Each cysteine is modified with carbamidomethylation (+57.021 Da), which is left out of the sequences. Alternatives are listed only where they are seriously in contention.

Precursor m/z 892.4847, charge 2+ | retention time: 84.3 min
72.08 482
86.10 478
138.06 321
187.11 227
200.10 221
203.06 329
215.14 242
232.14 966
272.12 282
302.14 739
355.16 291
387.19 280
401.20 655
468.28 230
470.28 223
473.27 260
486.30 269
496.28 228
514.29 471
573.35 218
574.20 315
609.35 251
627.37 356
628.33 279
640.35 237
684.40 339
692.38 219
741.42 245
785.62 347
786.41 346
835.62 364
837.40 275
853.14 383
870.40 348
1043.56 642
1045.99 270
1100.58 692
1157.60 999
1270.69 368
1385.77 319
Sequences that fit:
1) DSVVLLGGPSWTVQLGR, probability 90%
Modifications: none
Elemental formula: C80H130N22O24
Precursor mass error: -4.5 ppm
Backbone bonds with an ion: 9 of 16
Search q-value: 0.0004
Residues the ladder does not order: D1-S2, P9-V13, Q14-L15, G16-R17
Peak annotations: imm(V) (72.08); imm(L/I) (86.10); SV internal (187.11); b2+ (203.06); y2+ (232.14); b3+ (302.14); b4+ (401.20); y4+ (473.27); b5-H2O+ (496.28); b5+ (514.29); b6-H2O+ (609.35); b6+ (627.37); b7+ (684.40); y13++ (692.38); b8+ (741.42); y9+ (1043.56); y10+ (1100.58); y11+ (1157.60); y12+ (1270.69)

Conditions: Derived from Morus alba. Sample details: material: suspension culture cells; extract: total protein, phenol extraction, tryptic digest; time: 24 h. Proteins were proteolysed with trypsin. Measured on 6550 iFunnel Q-TOF LC/MS (CID).